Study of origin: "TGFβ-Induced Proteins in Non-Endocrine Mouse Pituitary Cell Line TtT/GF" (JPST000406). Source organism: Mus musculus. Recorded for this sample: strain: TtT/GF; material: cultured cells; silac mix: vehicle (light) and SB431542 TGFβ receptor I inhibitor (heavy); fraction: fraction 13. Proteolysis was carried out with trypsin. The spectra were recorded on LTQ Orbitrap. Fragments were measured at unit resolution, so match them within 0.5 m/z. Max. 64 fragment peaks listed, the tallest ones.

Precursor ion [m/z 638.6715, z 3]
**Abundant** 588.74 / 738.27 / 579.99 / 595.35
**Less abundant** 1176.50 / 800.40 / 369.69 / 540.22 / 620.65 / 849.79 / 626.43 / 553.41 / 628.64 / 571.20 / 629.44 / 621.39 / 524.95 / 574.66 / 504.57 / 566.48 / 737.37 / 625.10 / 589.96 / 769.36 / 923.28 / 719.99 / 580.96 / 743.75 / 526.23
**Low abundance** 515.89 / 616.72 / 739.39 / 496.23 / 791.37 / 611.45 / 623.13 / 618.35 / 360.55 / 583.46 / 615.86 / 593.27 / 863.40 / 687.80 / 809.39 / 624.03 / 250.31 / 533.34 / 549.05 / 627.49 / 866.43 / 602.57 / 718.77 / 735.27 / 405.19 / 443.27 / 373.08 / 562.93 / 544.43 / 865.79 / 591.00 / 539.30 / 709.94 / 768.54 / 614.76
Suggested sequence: TNVLGHLQQGGAPTPFDR[+6.0201] [secure]
Formula: C77[13C]6H130N26O26 | Mass error: +4.0 ppm | Cleavages seen: 10 of 17 | Protein's organism: Mus musculus
Interpreted peaks:
443.27	y3
540.22	y4
738.27	y6
369.69	y6++
809.39	y7
866.43	y8
923.28	y9
526.23	y10++
743.75	y14++
800.40	y15++
849.79	y16++
863.40	b8
524.95	b10++
553.41	b11++
1176.50	b12
588.74	b12++
687.80	b14++
579.99	b12-H2O++
628.64	b13-H2O++ or b13-NH3++
739.39	y6 M+1